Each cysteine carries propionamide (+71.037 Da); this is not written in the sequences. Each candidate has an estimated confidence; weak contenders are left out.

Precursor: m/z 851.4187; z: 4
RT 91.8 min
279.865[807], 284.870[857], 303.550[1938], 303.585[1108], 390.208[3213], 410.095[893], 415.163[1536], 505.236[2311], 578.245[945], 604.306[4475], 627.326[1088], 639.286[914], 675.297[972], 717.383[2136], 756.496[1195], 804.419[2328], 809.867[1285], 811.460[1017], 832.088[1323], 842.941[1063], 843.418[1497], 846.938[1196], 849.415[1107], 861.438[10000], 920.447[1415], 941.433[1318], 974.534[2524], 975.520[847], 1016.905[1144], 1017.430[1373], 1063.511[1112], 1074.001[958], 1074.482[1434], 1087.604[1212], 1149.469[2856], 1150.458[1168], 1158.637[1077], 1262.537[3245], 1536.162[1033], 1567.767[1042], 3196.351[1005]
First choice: DQDFHSGTFGGILNEPMADLVALLGSLVDASGR
Estimated confidence: 0.90
Modified residues: none; Elemental formula: C148H232N40O50S; Calculated monoisotopic mass: 3401.6562 Da; Precursor mass error: -3.1 ppm; Share of listed intensity explained: 57%; Bonds covered: 12 of 32; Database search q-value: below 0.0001; Neutral mass: 3401.646 Da; Residues whose order the peaks leave open: D1-G11, L13-E15, P16-V21, A30-R33
Fragment assignments:
390.21,y4
415.16,internal-PMAD
505.24,y5
604.31,y6
717.38,y7
804.42,y8
809.87,b15²⁺
843.42,y9-H2O
861.44,y9
974.53,y10
1087.60,y11
1149.47,b11
1158.64,y12
1262.54,b12

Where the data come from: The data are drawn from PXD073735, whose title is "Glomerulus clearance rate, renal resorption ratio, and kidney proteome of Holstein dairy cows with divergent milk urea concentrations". The sample was sourced from Bos taurus. Conditions of this sample: strain: German Holstein; material: kidney cortex and medulla; medium: total mixed ration, 15% crude protein. Digested with trypsin. Measurements were performed with Q Exactive HF as the instrument.